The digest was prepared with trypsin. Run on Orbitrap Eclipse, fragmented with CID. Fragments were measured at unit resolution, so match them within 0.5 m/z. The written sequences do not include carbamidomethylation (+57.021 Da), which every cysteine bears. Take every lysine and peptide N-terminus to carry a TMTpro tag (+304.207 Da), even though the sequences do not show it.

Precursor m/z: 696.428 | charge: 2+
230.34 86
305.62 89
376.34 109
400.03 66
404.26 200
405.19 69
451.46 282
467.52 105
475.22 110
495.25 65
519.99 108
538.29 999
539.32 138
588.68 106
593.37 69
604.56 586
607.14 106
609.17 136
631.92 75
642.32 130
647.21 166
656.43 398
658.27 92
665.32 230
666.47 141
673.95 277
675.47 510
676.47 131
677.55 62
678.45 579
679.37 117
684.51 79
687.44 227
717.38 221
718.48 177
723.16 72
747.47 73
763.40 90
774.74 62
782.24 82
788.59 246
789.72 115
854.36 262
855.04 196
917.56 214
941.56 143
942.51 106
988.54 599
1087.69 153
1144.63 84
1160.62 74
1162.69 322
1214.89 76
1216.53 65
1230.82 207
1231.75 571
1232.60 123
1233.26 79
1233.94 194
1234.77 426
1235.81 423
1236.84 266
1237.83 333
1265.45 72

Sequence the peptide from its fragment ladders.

The precursor's neutral mass is 1390.841 Da, given m/z 696.428 and charge 2+.

y series, read from the C-terminus, beginning at water plus a proton (19.018):
y1 451.46: +432.44 = K(+304.21)
y2 538.29: +86.83 = S
y3 675.47: +137.18 = H
y4 788.59: +113.12 = L/I
y5 917.56: +128.97 = E
y6 988.54: +70.98 = A
Delta mass, final y ion to intact peptide (MH+): 403.31 = V with the terminal +304.21

b ladder from the N-terminus, baseline proton = 1.007:
b1 404.26: +403.25 = V with the terminal +304.21
b2 475.22: +70.96 = A
b3 604.56: +129.34 = E
b4 717.38: +112.82 = L/I
b5 854.36: +136.98 = H
b6 941.56: +87.20 = S
(MH+ - H2O) less the final b ion: 432.28 = K(+304.21)

Peptide matched to the spectrum: VAELHSK, computed mass 1390.843 Da. Note that the steps do not separate L from I.

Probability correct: 99%
Interpreted peaks: 376.34 a1, 404.26 b1, 405.19 b1 M+1, 451.46 y1, 475.22 b2, 495.25 y6²⁺, 538.29 y2, 539.32 y2 M+1, 604.56 b3, 675.47 y3, 676.47 y3 M+1, 687.44 parent-H2O²⁺, 717.38 b4, 788.59 y4, 789.72 y4 M+1, 854.36 b5, 917.56 y5, 941.56 b6, 942.51 b6 M+1, 988.54 y6